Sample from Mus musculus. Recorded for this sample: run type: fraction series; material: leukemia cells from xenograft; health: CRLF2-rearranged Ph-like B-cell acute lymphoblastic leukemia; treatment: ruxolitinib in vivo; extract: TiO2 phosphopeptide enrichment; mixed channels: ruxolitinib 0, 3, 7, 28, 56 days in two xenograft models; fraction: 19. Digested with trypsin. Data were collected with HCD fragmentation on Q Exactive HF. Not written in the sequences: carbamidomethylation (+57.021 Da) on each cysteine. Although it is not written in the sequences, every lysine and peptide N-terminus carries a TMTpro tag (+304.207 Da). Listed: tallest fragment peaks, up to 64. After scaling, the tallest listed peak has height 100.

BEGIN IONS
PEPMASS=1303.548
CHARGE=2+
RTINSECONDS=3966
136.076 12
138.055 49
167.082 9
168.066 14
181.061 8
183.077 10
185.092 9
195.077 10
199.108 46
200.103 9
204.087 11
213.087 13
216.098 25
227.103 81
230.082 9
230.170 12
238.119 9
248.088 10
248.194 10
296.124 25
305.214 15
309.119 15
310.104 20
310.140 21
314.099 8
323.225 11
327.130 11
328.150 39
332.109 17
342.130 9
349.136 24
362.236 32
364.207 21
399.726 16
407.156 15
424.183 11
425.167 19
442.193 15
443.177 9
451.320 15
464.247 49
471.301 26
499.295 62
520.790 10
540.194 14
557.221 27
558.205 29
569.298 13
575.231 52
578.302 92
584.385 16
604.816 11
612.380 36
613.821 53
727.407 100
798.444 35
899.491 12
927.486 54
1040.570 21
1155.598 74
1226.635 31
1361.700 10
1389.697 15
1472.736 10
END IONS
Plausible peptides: {"GHLDAELDAYM[Oxidation]AQT[Phospho]DPETND": "99%"}
Mods: oxidation on M11 and phosphorylation on T14
Bonds covered: 13 of 19
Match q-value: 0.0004
Protein match: Chromatin target of PRMT1 protein (Chtop, Q9CY57)
Residues: 230-249
Precursor neutral mass: 2605.081 Da
Order not fixed by the main ion series: M11-D15, P16-E17, N19-D20
Ion assignments: 136.076 [Imm-Y] | 185.092 [int DP-28] | 199.108 [int PE-28] | 200.103 [int AQ] | 213.087 [int DP] | 216.098 [int TN] | 227.103 [int PE] | 248.088 [y2] | 305.214 [tag ion] | 310.140 [int PET-18] | 328.150 [int PET] | 332.109 [y3-17] | 342.130 [int DPE] | 349.136 [y3] | 362.236 [b1] | 442.193 [int PETN] | 443.177 [int DPET] | 471.301 [a2] | 499.295 [b2] | 557.221 [y5-18] | 558.205 [y5-17] | 575.231 [y5] | 584.385 [a3] | 612.380 [b3] | 727.407 [b4] | 798.444 [b5] | 899.491 [a6] | 927.486 [b6] | 1040.570 [b7] | 1155.598 [b8] | 1226.635 [b9] | 1361.700 [a10] | 1389.697 [b10] | 1472.736 [b11-64]